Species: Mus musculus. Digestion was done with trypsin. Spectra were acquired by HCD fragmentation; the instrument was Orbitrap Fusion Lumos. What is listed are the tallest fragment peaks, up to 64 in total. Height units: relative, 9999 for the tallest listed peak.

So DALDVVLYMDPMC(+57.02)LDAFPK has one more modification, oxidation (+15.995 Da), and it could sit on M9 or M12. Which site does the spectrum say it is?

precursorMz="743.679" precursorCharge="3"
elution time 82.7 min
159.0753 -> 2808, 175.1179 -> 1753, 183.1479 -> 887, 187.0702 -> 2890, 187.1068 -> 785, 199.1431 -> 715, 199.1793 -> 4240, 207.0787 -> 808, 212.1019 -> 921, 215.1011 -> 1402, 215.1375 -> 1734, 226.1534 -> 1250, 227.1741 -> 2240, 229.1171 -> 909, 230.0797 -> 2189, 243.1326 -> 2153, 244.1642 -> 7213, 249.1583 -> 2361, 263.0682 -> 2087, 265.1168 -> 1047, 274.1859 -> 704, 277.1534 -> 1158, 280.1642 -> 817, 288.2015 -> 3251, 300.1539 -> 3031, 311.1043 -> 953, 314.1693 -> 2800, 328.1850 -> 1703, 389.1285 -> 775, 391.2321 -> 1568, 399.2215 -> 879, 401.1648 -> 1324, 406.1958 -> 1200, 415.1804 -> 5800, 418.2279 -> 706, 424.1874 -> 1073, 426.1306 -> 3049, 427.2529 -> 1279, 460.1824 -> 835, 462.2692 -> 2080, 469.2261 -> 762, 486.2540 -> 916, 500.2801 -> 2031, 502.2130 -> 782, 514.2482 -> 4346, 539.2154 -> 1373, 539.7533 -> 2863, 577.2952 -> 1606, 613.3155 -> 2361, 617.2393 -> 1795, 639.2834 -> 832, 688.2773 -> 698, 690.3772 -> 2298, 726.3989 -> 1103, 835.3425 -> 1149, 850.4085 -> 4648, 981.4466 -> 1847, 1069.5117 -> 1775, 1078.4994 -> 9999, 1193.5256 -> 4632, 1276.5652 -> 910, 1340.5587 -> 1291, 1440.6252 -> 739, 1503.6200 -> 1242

The answer is M9, corresponding to DALDVVLYM(+15.99)DPMC(+57.02)LDAFPK. M9 fits y9²⁺ at 539.7533, y9 at 1078.4994 and y10 at 1193.5256; the alternative, M12, fails to.

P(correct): 99%
Explained peaks: 159.08 (a2), 187.07 (b2), 187.11 (DV-CO internal), 199.14 (VV internal), 215.10 (DV internal), 226.15 (y2-H2O), 229.12 (LD internal), 244.16 (y2), 249.16 (LY-CO internal), 263.07 (M(+15.99)D internal), 277.15 (LY internal), 300.15 (b3), 311.10 (YM(+15.99) internal), 314.17 (DVV internal), 328.19 (LDV internal), 389.13 (PMC(+57.02) internal), 391.23 (y3), 399.22 (ALDV internal), 415.18 (b4), 424.19 (LYM(+15.99) internal), 426.13 (YM(+15.99)D internal), 427.25 (LDVV internal), 460.18 (C(+57.02)LDA internal), 462.27 (y4), 486.25 (a5), 502.21 (PMC(+57.02)L internal), 514.25 (b5), 539.22 (LYM(+15.99)D internal), 539.75 (y9²⁺), 577.30 (y5), 613.32 (b6), 617.24 (PMC(+57.02)LD internal), 688.28 (PMC(+57.02)LDA internal), 690.38 (y6), 726.40 (b7), 850.41 (y7), 981.45 (y8), 1078.50 (y9), 1193.53 (y10), 1276.57 (y11-CH4SO), 1340.56 (y11), 1503.62 (y12)